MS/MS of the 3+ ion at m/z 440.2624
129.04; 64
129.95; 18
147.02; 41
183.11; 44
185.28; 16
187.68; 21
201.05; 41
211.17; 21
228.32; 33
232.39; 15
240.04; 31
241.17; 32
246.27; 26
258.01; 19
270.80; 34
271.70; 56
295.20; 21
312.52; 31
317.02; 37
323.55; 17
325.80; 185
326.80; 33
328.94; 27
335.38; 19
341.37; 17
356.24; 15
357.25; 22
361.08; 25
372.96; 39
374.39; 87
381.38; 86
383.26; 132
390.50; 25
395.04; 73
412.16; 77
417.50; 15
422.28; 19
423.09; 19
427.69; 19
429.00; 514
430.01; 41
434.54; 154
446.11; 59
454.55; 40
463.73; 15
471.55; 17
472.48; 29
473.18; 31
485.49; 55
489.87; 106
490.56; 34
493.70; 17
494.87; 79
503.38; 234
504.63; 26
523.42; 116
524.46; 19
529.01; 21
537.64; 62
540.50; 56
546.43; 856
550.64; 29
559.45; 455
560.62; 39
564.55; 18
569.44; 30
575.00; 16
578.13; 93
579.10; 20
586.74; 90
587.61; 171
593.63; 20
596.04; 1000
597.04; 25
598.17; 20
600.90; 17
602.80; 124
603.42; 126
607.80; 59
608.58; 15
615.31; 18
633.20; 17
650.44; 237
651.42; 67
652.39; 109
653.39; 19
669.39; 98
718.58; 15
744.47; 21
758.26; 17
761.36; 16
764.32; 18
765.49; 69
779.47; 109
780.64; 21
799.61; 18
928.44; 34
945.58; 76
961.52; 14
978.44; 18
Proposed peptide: KVLAQEFEKVK, high
Chemical formula: C61H103N15O17; Theoretical neutral mass: 1317.7656 Da; Mass error: -0.2 ppm; Intensity explained: 50%; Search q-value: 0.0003; Residues the ladder does not order: A4-Q5, V10-K11
Peak identities: 246.27 y2; 374.39 y3; 503.38 y4; 650.44 y5; 325.80 y5(2+); 779.47 y6; 489.87 y8(2+); 546.43 y9(2+); 596.04 y10(2+); 540.50 b5; 270.80 b5(2+); 669.39 b6; 945.58 b8; 357.25 y3-NH3; 381.38 y6-H2O(2+); 211.17 b2-NH3; 652.39 b6-NH3; 578.13 b10-H2O(2+); 586.74 b10(2+) or y10-H2O(2+); 434.54 prec-H2O(3+); 653.39 b6-NH3+i; 780.64 y6+i

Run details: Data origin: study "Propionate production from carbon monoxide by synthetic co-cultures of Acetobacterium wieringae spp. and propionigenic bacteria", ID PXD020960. Species listed for the study: Acetobacterium wieringae and Anaerotignum neopropionicum DSM 3847. Recorded for this sample: strain: Acetobacterium wieringae strain JM + Anaerotignum neopropionicum DSM 3847; material: cell pellet; treatment: carbon monoxide with 20 mM acetate; medium: basal medium with 1 mM formate, 0.1 g/L yeast extract, 20 mM acetate, CO/N2/CO2 (50:30:20) headspace; time: day 4; extract: SDS lysate, in-gel trypsin digest; fraction: gel slice 1. Proteins were subjected to digestion with trypsin. Spectra from LTQ Orbitrap, fragmentation method CID. Expect fragment mass errors of up to 0.5 m/z.